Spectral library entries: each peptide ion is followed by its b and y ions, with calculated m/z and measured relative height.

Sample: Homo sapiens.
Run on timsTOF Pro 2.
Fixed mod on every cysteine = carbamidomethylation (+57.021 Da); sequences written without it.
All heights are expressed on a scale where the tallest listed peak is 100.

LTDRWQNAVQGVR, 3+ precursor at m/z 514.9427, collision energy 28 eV
457.73/62 = b7^2+
459.27/66 = y4
486.27/62 = b4
558.34/56 = y5
664.84/100 = y11^2+
715.37/37 = y12^2+
743.42/52 = y7
800.40/35 = b6
914.45/14 = b7
985.48/85 = b8
1057.55/14 = y9

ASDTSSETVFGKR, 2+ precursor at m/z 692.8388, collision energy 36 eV
360.24/19 = y3
606.37/100 = y5
707.42/100 = y6
836.46/21 = y7
1010.53/57 = y9

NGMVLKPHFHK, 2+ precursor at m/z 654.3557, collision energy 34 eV
303.11/34 = b3
402.18/71 = b4
431.24/63 = y3
643.36/79 = b6
665.35/100 = y5
793.45/16 = y6
906.53/18 = y7
1005.60/16 = y8
1024.54/16 = b9
1136.64/34 = y9

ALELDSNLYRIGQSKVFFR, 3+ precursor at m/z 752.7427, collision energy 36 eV
314.17/44 = b3
322.19/16 = y2
392.23/22 = y6^2+
427.26/52 = b4
456.26/7 = y7^2+
469.26/23 = y3
542.28/17 = b5
568.32/36 = y4
619.36/24 = y10^2+
629.31/19 = b6
700.89/23 = y11^2+
743.36/15 = b7
757.44/33 = y12^2+
783.45/15 = y6
814.46/42 = y13^2+
856.44/19 = b8
857.97/46 = y14^2+
915.49/100 = y15^2+
968.53/7 = y8
972.03/30 = y16^2+
1036.55/54 = y17^2+
1081.62/7 = y9
1288.69/15 = b11

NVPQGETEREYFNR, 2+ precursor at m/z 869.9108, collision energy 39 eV
436.23/76 = y3
599.29/86 = y4
855.38/86 = b8
1300.59/100 = y10
1525.70/38 = y12

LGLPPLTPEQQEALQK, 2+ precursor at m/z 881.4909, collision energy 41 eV
275.17/11 = y2
284.20/14 = b3
381.25/41 = b4
388.26/71 = y3
459.29/55 = y4
478.30/35 = b5
591.39/66 = b6
692.43/34 = b7
973.49/12 = y8
1070.55/100 = y9
1171.60/66 = y10
1174.65/10 = b11
1284.68/15 = y11
1374.73/10 = b13
1381.73/54 = y12
1478.78/12 = y13

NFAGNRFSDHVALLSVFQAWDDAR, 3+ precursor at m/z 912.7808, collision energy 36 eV
476.21/32 = y4
573.76/69 = b10^2+
623.29/17 = b11^2+
658.81/14 = b12^2+
660.32/43 = b6
662.29/44 = y5
710.86/17 = y12^2+
715.35/38 = b13^2+
733.33/36 = y6
771.89/51 = b14^2+
861.38/72 = y7
938.48/35 = b17^2+
1002.51/50 = b18^2+
1009.45/14 = b9
1107.52/42 = y9
1146.51/14 = b10
1194.55/35 = y10
1246.09/14 = b22^2+
1281.61/32 = b23^2+
1307.64/100 = y11
1491.76/54 = y13

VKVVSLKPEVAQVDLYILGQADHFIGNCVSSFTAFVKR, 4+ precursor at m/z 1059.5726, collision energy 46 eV
303.21/18 = y2
327.24/44 = b3
402.28/33 = y3
426.31/72 = b4
521.79/57 = y9^2+
540.34/67 = b10^2+
549.35/64 = y4
620.39/71 = y5
626.42/71 = b6
721.44/38 = y6
736.87/18 = y13^2+
746.94/59 = b14^2+
754.52/43 = b7
803.48/20 = b15^2+
868.50/34 = y7
885.01/16 = b16^2+
941.56/33 = b17^2+
955.54/21 = y8
998.10/34 = b18^2+
1026.61/100 = b19^2+
1028.51/90 = y18^2+
1042.57/33 = y9
1090.64/61 = b20^2+
1092.54/34 = y19^2+
1121.05/48 = y20^2+
1141.64/34 = y10
1177.59/69 = y21^2+
1183.67/84 = b22^2+
1234.13/89 = y22^2+
1278.78/16 = b12
1301.67/90 = y11
1315.66/16 = y23^2+
1382.28/49 = b25^2+
1429.72/18 = y25^2+
1472.73/36 = y13
1479.25/18 = y26^2+
1585.82/21 = y14

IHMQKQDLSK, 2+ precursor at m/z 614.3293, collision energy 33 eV
251.15/100 = b2
382.19/44 = b3
510.25/39 = b4
590.31/64 = y5
638.34/47 = b5
718.41/75 = y6
846.47/19 = y7
977.51/39 = y8
1114.57/17 = y9

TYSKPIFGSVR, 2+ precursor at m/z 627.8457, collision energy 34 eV
418.24/24 = y4
480.25/36 = b4
565.31/11 = y5
678.39/26 = y6
775.45/100 = y7
903.54/33 = y8
990.57/24 = y9

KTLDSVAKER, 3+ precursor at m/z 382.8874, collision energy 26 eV
252.15/11 = y4^2+
304.16/33 = y2
343.23/6 = b3
345.20/12 = y6^2+
358.20/35 = b7^2+
402.71/25 = y7^2+
422.25/24 = b8^2+
432.26/62 = y3
458.26/30 = b4
459.26/29 = y8^2+
503.29/100 = y4
509.78/16 = y9^2+
545.29/33 = b5
602.36/86 = y5
689.39/58 = y6
804.42/59 = y7

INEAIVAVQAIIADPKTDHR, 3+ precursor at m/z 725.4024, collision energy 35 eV
228.13/87 = b2
312.18/53 = y2
357.18/44 = b3
377.20/38 = y6^2+
428.21/46 = b4
470.24/96 = y8^2+
528.25/46 = y4
541.30/20 = b5
583.32/70 = y10^2+
618.84/34 = y11^2+
640.37/21 = b6
682.87/24 = y12^2+
711.40/100 = b7
732.40/49 = y13^2+
753.40/43 = y6
810.47/40 = b8
817.45/27 = y15^2+
868.43/42 = y7
874.00/23 = y16^2+
874.50/77 = b17^2+
909.52/11 = y17^2+
938.53/12 = b9
939.46/50 = y8
974.04/51 = y18^2+
1031.06/23 = y19^2+
1052.55/42 = y9
1165.63/13 = y10
1236.67/24 = y11